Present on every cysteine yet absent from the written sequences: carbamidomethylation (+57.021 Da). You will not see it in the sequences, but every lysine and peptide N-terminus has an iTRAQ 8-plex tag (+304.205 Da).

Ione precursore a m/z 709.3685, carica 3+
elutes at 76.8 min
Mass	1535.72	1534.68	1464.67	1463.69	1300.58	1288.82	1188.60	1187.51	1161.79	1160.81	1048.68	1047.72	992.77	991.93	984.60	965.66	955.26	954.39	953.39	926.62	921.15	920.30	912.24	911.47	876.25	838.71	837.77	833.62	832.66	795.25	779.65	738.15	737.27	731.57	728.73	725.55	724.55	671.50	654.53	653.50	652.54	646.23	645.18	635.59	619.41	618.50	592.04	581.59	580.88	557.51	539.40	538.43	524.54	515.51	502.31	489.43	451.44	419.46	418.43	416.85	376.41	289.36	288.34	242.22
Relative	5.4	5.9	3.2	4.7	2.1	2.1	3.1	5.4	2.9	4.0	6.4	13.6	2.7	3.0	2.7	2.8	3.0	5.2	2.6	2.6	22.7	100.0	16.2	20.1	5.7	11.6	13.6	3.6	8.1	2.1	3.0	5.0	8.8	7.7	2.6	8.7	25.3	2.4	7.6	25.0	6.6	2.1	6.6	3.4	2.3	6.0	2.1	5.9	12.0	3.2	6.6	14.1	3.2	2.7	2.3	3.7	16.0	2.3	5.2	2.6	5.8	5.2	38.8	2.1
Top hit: unidentified

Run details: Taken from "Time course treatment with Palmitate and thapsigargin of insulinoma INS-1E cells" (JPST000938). The sample was prepared from Rattus rattus. Conditions of this sample: material: INS-1E insulinoma cells; strain: INS-1E. The sample was digested using trypsin. Fragmentation was carried out by CID, with LTQ Orbitrap Velos as the instrument. MS2 resolution: low (0.5 m/z tolerance).